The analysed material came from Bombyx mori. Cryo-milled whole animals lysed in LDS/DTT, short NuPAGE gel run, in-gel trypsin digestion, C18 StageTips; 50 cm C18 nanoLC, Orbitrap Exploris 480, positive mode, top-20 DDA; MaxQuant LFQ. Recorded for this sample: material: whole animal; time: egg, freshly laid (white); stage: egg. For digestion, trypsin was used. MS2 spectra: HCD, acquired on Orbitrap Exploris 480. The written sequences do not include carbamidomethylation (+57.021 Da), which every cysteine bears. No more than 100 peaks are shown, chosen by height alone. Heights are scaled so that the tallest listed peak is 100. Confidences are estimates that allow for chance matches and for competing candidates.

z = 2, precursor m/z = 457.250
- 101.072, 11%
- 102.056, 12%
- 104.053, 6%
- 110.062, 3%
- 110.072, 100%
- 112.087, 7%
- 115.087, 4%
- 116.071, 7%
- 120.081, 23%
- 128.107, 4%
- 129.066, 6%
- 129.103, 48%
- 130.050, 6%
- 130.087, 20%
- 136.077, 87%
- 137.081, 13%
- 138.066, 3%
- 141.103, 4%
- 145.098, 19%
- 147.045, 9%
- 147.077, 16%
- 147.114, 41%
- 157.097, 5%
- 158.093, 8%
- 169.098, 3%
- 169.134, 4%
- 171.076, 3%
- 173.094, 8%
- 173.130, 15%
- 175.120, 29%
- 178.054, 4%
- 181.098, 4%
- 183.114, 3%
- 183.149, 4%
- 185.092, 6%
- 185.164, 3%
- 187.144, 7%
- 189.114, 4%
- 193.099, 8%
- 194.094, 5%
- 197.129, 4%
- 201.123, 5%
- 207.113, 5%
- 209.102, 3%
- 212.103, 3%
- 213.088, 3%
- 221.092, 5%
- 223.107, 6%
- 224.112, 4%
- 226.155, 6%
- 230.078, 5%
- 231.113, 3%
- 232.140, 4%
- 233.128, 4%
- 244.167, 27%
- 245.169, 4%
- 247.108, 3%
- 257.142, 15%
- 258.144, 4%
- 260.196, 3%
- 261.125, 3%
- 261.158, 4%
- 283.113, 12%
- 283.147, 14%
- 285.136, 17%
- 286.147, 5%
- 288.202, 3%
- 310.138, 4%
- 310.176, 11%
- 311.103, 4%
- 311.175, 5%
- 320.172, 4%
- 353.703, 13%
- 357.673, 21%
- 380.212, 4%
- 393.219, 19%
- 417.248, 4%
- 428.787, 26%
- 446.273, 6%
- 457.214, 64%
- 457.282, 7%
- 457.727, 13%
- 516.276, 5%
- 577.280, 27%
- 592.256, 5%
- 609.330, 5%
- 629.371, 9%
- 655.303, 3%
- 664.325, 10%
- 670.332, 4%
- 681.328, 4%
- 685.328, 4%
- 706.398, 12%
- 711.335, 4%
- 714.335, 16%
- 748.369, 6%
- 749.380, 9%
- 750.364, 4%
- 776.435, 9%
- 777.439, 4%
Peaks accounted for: y1 (147.114), y2 (244.167), y5 (516.276), y6 (629.371), y7 (776.435), b2 (285.136), b6 (670.332), y1-H2O (129.103), y1-NH3 (130.087), y2-H2O (226.155), b3-H2O (380.212), b7-H2O (749.380), b7-NH3 (750.364), a2 (257.142), int. ISG (258.144), immonium Q (101.072), immonium H (110.072), immonium F (120.081), y2 iso1 (245.169), y7 iso1 (777.439)
Top hit: HFISGQPK
Match confidence: 98%
PTMs: none
Elemental formula: C42H64N12O11
Intensity explained: 33%
Backbone bonds with an ion: 5 of 7
Protein match: Nuclear pore complex protein (101743073, A0A8R2AK45)
Protein positions: 668-675
Order not fixed by the main ion series: S4-Q6